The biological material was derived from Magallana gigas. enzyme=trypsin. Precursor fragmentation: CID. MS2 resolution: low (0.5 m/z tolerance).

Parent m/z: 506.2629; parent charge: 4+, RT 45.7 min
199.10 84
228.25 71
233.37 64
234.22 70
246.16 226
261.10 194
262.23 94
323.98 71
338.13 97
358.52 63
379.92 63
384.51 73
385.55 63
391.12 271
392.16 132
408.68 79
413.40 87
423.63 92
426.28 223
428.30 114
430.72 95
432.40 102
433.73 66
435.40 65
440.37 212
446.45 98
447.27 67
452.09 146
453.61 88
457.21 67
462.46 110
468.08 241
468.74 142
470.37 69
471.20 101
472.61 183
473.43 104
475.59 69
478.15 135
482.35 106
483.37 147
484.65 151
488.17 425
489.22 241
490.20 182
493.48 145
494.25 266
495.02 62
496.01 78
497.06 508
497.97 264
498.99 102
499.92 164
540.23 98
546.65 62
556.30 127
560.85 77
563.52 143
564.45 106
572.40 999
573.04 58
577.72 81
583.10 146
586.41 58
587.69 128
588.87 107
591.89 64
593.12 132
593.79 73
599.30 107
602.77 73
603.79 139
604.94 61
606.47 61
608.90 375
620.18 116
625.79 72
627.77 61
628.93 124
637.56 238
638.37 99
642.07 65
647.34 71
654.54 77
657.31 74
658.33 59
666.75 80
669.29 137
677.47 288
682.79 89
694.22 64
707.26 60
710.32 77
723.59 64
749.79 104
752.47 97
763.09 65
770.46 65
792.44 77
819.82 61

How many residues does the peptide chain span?
The peptide is 20 residues long.

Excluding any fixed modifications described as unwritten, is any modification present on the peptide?
No, there is none to report.

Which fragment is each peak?
b2: 199.10
y11^2: 572.40
y18^3: 608.90
y12^2: 628.93
b7: 669.29
y13^2: 677.47

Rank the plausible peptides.
VVDALGNPIDGRGPVNTDGR, 90%

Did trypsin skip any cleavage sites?
1; cleavage was missed after R12.

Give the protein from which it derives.
ATP synthase subunit alpha (CGI_10024501, K1R6Z7), residues 151 to 170; the same sequence is also encoded elsewhere (other genes: 2).